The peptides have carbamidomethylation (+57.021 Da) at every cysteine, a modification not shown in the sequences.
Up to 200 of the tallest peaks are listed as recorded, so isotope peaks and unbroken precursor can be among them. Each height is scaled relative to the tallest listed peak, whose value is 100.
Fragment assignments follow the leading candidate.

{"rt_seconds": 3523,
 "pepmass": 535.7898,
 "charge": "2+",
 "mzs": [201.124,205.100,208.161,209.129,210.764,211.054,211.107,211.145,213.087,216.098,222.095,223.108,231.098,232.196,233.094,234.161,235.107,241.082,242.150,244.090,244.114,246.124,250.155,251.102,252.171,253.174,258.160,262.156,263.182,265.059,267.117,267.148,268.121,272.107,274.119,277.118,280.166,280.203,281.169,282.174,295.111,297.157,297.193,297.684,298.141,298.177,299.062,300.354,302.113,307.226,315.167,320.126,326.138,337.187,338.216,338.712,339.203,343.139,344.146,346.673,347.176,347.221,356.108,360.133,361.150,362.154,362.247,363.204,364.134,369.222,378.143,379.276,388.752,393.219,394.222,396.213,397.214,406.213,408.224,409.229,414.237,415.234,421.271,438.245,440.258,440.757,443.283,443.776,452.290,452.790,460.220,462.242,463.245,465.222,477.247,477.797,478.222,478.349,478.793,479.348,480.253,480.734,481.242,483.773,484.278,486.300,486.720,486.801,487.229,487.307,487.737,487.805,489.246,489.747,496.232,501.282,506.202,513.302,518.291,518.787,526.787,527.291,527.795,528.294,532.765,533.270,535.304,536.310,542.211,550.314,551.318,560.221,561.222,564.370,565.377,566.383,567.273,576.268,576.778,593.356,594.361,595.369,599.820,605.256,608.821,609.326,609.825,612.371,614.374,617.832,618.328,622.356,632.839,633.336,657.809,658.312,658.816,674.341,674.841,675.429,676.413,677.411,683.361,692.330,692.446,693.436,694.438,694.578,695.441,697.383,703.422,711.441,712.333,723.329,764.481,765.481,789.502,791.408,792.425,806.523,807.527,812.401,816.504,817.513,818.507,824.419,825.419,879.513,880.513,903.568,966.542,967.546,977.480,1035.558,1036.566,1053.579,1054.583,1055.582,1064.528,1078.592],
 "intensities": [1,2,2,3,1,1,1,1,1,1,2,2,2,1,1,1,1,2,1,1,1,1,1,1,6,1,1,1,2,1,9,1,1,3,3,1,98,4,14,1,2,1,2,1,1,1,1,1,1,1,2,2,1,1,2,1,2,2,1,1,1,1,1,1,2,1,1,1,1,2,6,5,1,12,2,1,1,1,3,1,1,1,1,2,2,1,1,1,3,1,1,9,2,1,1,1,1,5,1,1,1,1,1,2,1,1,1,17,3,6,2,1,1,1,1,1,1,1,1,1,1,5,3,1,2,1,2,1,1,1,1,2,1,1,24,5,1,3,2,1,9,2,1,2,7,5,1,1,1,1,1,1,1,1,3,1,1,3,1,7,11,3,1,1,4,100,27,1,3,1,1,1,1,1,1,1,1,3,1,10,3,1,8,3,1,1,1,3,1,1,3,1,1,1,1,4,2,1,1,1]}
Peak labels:
211.145: internal-PL
216.098: internal-QS
242.150: internal-LQ
263.182: y_2-NH3+
265.059: b_2+
280.166: b_3-H3PO4+
281.169: b_3-H3PO4+ M+1
282.174: b_3-H3PO4+ M+2
297.157: internal-QSV-H2O
315.167: internal-QSV
338.216: y_6-H2O++
338.712: y_6-NH3++
339.203: internal-PLQ
347.221: y_6++
360.133: b_3-H2O+
362.247: y_3-NH3+
378.143: b_3+
379.276: y_3+
408.224: b_4-H3PO4+
409.229: b_4-H3PO4+ M+1
414.237: internal-QSVV
443.283: y_8-H2O++
443.776: y_8-NH3++
452.290: y_8++
452.790: y_8++ M+1
478.349: y_4+
479.348: y_4+ M+1
486.801: precursor-H3PO4++
487.307: precursor-H3PO4++ M+1
487.805: precursor-H3PO4++ M+2
506.202: b_4+
526.787: precursor-H2O++
565.377: y_5+
566.383: y_5+ M+1
675.429: y_6-H2O+
676.413: y_6-NH3+
677.411: y_6-NH3+ M+1
693.436: y_6+
694.438: y_6+ M+1
695.441: y_6+ M+2
806.523: y_7+
807.527: y_7+ M+1
903.568: y_8+
Putative IDs: {"S[Phospho]PLQSVVVR[Label:13C(6)]": "99%"}
Modified residues: phosphorylation on S1 and a heavy SILAC label on R9 | Theoretical neutral mass: 1069.5628 Da | Error: +2.1 ppm | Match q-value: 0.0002 | Neutral mass: 1069.565 Da | Order taken from the database: V7-R9

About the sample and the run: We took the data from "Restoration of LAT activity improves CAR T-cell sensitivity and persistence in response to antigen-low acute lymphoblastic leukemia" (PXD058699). Sample source (organism): Homo sapiens. The sample: strain: Jurkat (CD22BBz CAR clone) co-incubated with NALM6; material: cells; time: 15 min co-incubation; extract: phosphopeptides (TiO2 and Fe-NTA enrichment); fraction: high pH fraction 6. The peptides result from digestion with trypsin. Spectra were acquired by HCD fragmentation; the instrument was Q Exactive HF-X.